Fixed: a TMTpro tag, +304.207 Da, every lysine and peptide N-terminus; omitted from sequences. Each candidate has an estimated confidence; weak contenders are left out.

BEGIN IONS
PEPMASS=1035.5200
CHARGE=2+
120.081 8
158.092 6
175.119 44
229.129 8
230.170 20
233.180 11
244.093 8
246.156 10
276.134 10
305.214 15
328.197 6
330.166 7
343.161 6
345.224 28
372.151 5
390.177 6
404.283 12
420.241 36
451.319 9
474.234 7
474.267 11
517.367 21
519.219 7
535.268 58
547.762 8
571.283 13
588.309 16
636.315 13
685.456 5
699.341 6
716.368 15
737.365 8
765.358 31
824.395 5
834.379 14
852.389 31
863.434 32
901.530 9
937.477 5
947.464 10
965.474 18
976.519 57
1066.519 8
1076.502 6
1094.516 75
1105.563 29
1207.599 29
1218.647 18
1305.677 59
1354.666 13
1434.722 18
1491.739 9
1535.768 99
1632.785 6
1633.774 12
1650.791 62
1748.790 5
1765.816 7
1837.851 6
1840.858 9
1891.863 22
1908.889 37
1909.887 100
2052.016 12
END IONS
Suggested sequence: DDTESLEIFQNEVAR
P(correct): 0.99
Runners-up: -
Mods: only the fixed ones
Matched intensity: 76%
Bonds covered: 14 of 14
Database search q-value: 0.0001
From protein: Endoplasmic reticulum resident protein 44 (Erp44, Q9D1Q6)
Residues: 271-285
Taxon: Mus musculus
Order not fixed by the main ion series: none
Annotated peaks: 1535.768 y13, 1094.516 b7, 1650.791 y14, 1305.677 y11, 535.268 b2, 976.519 y8, 175.119 y1, 420.241 b1, 863.434 y7, 765.358 b4, 852.389 b5, 1207.599 b8, 1105.563 y9, 345.224 y3, 1218.647 y10, 965.474 b6, 1434.722 y12, 588.309 y5, 305.214 tag ion, 716.368 y6, 834.379 b5-H2O, 636.315 b3, 571.283 y5-NH3, 1354.666 b9, 1633.774 y14-NH3, 474.267 y4, 947.464 b6-H2O, 246.156 y2, 276.134 FQ internal, 244.093 NE internal, 229.129 y2-NH3, 1066.519 a7, 120.081 immonium F, 737.365 a4, 519.219 FQNE internal, 330.166 ESL internal, 158.092 y1-NH3, 699.341 y6-NH3, 328.197 y3-NH3, 1632.785 y14-H2O, 390.177 FQN internal, 1076.502 b7-H2O, 343.161 NEV internal, 824.395 a5, 937.477 a6, 372.151 QNE internal

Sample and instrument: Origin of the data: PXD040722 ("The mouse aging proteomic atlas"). The analysed material came from Mus musculus. Experimental condition: strain: C57BL/6J; genotype: wild type; mixed in run: ages 6, 15, 24 and 30 months. enzyme=trypsin. Which instrument? Orbitrap Fusion Lumos.